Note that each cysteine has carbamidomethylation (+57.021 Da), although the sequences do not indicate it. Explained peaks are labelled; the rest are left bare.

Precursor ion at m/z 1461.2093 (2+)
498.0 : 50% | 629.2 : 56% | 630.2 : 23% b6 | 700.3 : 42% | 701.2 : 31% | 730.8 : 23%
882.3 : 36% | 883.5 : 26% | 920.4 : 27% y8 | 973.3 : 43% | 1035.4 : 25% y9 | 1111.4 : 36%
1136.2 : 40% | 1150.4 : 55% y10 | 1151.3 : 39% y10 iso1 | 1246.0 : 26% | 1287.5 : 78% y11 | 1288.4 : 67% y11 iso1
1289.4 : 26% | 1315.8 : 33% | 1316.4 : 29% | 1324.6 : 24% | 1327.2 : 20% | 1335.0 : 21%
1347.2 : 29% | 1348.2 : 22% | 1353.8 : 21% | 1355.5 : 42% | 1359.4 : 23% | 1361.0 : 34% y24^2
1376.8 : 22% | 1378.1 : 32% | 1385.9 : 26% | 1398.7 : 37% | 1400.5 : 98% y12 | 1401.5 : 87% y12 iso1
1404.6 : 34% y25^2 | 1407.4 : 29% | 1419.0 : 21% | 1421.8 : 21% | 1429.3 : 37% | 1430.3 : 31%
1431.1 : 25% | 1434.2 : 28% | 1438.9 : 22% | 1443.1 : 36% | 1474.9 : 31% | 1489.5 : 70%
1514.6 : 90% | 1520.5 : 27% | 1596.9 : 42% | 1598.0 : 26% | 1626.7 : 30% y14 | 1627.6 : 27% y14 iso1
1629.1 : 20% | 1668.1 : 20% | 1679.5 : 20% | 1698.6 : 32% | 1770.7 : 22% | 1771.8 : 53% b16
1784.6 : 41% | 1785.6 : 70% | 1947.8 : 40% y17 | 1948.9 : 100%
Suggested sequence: (+43.01)-ASVSELACIYSALILHDDEVTVTEDK [possible]
Neutral mass: 2920.404 Da

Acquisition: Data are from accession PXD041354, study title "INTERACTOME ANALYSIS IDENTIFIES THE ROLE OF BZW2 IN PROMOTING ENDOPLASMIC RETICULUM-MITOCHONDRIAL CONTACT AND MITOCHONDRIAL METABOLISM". This sample is of Homo sapiens origin. Sample conditions: strain: HEK293; material: cells; genotype: stable BZW2 expression; extract: anti-FLAG immunoprecipitation. Protease for the digest: trypsin. MS instrument: Orbitrap Fusion | fragmentation: CID. Fragment tolerance: 0.5 m/z.